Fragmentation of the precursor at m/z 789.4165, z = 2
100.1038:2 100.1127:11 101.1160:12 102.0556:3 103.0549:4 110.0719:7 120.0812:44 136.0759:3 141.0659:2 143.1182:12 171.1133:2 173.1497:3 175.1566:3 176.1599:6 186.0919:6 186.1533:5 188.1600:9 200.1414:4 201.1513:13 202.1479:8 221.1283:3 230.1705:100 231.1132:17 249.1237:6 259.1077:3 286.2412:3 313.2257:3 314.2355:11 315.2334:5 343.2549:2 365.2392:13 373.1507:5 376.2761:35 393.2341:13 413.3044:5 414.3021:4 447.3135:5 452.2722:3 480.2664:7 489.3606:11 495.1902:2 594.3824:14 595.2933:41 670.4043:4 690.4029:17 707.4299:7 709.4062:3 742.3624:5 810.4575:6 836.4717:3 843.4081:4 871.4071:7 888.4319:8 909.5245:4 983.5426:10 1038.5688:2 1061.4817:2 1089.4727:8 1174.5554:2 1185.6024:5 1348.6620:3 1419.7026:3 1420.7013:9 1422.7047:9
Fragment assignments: immonium E at 102.0556 | immonium F at 120.0812 | immonium Y at 136.0759 | intact tag at 230.1705 | a1 at 365.2392 | y1 at 376.2761 | b1 at 393.2341 | a2 at 452.2722 | b2 at 480.2664 | y2 at 489.3606 | int FEW(+31.99) at 495.1902 | b3 at 595.2933 | y3-NH3 at 690.4029 | y3 at 707.4299 | b4 at 742.3624 | y4 at 836.4717 | a5 at 843.4081 | b5 at 871.4071 | y5 at 983.5426 | a6 at 1061.4817 | b6 at 1089.4727 | y7 at 1185.6024
Putative peptide: (+229.16)-YSDFEW(+31.99)LK(+229.16)
Reliability: 90%
Mods: a TMT 6/10/11-plex tag on the N-terminus, dioxidation on W6 and a TMT 6/10/11-plex tag on K8 | Elemental formula: C69[13C]8H110N12[15N]2O21 | Calculated mass: 1576.8179 Da | Matched intensity: 58% | Backbone bonds with an ion: 7 of 7 | Protein: Sorting nexin-12 (Snx12, O70493) | Position in protein: 72-79 | Order not shown by the fragments: none

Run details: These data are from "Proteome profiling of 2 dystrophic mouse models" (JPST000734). In terms of species, the sample is from Mus musculus. Conditions of this sample: strain: C57BL/6 background; material: tibialis anterior muscle; health: mixed: healthy and Duchenne muscular dystrophy models; multiplexed genotypes: wild type, mdx, mdx52 (3 mice each); fraction: IEF fraction 41. Proteins were subjected to digestion with trypsin. The fragmentation method was HCD, and the measurements were made on Q Exactive.